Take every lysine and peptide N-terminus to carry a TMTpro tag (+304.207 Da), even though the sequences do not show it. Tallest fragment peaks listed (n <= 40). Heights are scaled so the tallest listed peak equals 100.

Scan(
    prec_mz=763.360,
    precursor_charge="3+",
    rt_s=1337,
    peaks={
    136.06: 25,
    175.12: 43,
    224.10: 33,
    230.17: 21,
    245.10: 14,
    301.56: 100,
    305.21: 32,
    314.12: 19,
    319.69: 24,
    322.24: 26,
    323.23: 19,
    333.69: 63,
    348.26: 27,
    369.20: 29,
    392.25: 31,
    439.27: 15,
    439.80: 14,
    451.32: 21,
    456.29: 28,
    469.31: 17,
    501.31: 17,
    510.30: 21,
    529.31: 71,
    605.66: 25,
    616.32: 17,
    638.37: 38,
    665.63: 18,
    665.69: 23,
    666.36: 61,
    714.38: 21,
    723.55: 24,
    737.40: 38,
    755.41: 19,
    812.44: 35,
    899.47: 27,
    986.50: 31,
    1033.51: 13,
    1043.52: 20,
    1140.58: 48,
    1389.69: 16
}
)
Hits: {"SHHAPM[Oxidation]S[Phospho]PGSSGGGGQPLAR": "near certain"}
Chemical formula: C85[13C]7H148N29[15N]2O33PS
Monoisotopic mass: 2287.0490 Da
Bond coverage: 12 of 19
From protein: AT-rich interactive domain-containing protein 1A (Arid1a, A2BH40)
Organism: Mus musculus
Fragment matches:
175.12 y(1)
245.10 internal PM[Oxidation]
305.21 tag ion
333.69 b(3)^2
369.20 b(4)^2
392.25 b(1)
439.27 y(4)-17
456.29 y(4)
501.31 a(2)
529.31 b(2)
638.37 a(3)
666.36 b(3)
737.40 b(4)
755.41 y(8)
812.44 y(9)
899.47 y(10)
986.50 y(11)
1043.52 y(12)
1140.58 y(13)

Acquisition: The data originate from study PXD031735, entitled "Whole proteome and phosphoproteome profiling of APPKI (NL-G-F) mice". Species: Mus musculus. Brain proteome and phosphoproteome of APP knock-in (NL-G-F) mice were profiled with TMT labelling and compared with wild type controls to understand molecular changes in amyloid pathology. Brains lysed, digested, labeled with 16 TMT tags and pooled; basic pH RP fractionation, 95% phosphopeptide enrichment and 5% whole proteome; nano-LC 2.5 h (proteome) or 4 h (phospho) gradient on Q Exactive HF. The sample: material: brain. The protease used was trypsin. Run on Q Exactive HF, fragmented with HCD.